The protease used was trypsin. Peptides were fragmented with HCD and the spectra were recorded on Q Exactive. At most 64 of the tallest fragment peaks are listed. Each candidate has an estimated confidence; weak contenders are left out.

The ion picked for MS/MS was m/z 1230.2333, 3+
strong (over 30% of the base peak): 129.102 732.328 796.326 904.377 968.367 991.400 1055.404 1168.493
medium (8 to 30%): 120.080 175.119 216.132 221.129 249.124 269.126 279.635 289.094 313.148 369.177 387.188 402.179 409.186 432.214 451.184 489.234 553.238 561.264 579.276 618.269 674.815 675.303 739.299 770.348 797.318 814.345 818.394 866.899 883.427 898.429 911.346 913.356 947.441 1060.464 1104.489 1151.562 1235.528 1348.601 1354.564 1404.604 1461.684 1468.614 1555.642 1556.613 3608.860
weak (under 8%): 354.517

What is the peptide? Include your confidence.
  FTDSKPAAEC[+57.0215]QLLGEVTGTQSNWLSGN[+0.9840]GGEGSSM[+15.9949]R - good, 90%

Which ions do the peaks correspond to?
y(1) +R 175.119; y(3) +SM[+15.9949] 409.186; y(5) +GS 553.238; y(7) +GE 739.299; y(8) +G 796.326; y(9) +N[+0.9840] 911.346; y(10) +G 968.367; y(11) +S 1055.404; y(12) +L 1168.493; y(13) +W 1354.564; y(14) +N 1468.614; y(15) +S 1555.642; b(2) +FT 249.124; b(4) +DS 451.184; b(5) +K 579.276; b(8) +PAA 818.394; b(9) +E 947.441; b(11) +C[+57.0215]Q 1235.528; b(11) 2+ 618.269; b(12) +L 1348.601; b(12) 2+ 674.815; b(13) +L 1461.684; y(7)-CH4SO 675.303; y(8)-CH4SO 732.328; y(10)-CH4SO 904.377; y(11)-CH4SO 991.400; y(12)-CH4SO 1104.489; y(14)-CH4SO 1404.604; b(5)-H2O 561.264; a(2) 221.129; internal SK 216.132; internal C[+57.0215]Q 289.094; internal PAAE 369.177; internal GEVT 387.188; internal C[+57.0215]QL 402.179; immonium F 120.080

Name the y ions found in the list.
y1, y3, y5, y7, y8, y9, y10, y11, y12, y13, y14 and y15.